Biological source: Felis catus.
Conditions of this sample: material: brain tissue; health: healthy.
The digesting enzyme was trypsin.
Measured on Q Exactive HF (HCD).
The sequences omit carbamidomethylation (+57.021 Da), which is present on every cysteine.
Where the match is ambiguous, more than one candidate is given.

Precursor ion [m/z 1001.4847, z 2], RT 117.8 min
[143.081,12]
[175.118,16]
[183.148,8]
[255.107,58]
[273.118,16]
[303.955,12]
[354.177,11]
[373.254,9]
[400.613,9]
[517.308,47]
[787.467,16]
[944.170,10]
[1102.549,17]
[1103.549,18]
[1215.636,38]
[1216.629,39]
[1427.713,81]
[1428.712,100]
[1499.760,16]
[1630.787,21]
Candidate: unknown